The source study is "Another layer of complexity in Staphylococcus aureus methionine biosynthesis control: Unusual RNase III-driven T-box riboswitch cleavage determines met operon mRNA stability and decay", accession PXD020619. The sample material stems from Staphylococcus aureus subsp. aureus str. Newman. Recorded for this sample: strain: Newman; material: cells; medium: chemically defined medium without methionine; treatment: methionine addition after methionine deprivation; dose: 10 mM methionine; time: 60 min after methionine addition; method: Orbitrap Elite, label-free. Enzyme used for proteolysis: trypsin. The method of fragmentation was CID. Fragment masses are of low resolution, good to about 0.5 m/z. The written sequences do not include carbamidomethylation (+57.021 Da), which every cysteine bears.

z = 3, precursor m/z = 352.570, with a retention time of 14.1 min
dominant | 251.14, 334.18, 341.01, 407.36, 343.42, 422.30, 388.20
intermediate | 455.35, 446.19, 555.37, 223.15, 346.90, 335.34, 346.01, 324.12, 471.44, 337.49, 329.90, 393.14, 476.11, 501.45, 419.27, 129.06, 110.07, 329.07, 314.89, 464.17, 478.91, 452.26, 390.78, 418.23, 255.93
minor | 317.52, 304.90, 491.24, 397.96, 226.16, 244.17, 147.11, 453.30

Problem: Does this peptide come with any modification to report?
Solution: None to report.

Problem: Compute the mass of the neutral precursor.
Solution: 1054.688 Da, obtained as 3 × (m/z − 1.00728).

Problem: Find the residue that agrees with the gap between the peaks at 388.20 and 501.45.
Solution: The separation is 113.25, consistent with leucine or isoleucine (L/I) at residue mass 113.08.

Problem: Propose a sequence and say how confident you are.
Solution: NKLAGAILKK
Estimated confidence: very strong, 99%

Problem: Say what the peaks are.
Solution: 147.11 y1, 388.20 y3, 501.45 y4, 251.14 y4++, 407.36 y8++, 471.44 y9++, 555.37 b6, 455.35 b9++, 226.16 b2-NH3, 346.90 precursor-H2O+++

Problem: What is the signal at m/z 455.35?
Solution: m/z 455.35 = b9++; the first 9 residues (NKLAGAILK), charge 2+.

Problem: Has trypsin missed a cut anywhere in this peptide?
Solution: The count is 2, after K2 and K9.

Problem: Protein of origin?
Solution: Phosphate acyltransferase (plsX, A6QGC9), residues 253 to 262.